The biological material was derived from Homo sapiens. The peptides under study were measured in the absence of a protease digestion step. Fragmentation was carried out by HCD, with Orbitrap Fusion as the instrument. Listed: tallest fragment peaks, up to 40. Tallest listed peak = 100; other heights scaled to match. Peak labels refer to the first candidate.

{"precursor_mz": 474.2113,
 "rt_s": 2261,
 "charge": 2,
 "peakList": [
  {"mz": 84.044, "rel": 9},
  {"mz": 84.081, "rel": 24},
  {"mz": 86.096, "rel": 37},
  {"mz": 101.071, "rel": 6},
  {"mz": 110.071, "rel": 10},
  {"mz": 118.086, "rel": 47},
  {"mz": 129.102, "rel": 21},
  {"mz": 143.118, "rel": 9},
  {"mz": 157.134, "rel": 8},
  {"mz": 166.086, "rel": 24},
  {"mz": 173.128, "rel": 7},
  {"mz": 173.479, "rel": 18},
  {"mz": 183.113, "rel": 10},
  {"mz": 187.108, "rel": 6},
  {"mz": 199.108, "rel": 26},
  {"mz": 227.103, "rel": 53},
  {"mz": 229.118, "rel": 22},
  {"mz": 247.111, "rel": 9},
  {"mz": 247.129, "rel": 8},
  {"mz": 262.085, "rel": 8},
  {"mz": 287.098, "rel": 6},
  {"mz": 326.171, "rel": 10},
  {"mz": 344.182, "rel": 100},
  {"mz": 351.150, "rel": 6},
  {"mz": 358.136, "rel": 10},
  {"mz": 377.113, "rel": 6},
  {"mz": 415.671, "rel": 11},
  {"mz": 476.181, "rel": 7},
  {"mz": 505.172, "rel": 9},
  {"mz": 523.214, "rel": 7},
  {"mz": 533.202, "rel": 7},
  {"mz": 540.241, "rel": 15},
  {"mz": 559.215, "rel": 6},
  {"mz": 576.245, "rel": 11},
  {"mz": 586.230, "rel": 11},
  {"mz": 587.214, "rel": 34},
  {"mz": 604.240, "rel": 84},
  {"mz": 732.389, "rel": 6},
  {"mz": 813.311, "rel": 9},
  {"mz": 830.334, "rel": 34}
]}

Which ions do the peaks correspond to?
118.09 -> y1 | 247.13 -> y2 | 344.18 -> y3 | 247.11 -> b2 | 476.18 -> b4 | 533.20 -> b5 | 604.24 -> b6 | 830.33 -> b8 | 229.12 -> y2-H2O | 326.17 -> y3-H2O | 183.11 -> b2-CH4SO | 540.24 -> b6-CH4SO | 586.23 -> b6-H2O | 587.21 -> b6-NH3 | 813.31 -> b8-NH3 | 576.25 -> a6 | 199.11 -> int PE-CO | 227.10 -> int PE | 262.09 -> int M[+15.9949]N | 287.10 -> int NDG | 358.14 -> int NDGA | 377.11 -> int M[+15.9949]ND | 84.04 -> imm. E-H2O

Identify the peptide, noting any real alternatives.
* VM[+15.9949]NDGAPEV [99%]

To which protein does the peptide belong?
Phosphatidylinositol 3,4,5-trisphosphate-dependent Rac exchanger 1 protein (PREX1, Q8TCU6), residues 759 to 767.

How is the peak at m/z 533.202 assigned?
The peak at m/z 533.202 comes from b5, that is, the first 5 residues (VMNDG), charge 1+.

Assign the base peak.
The m/z 344.182 peak is y3, meaning the last 3 residues (PEV), charge 1+.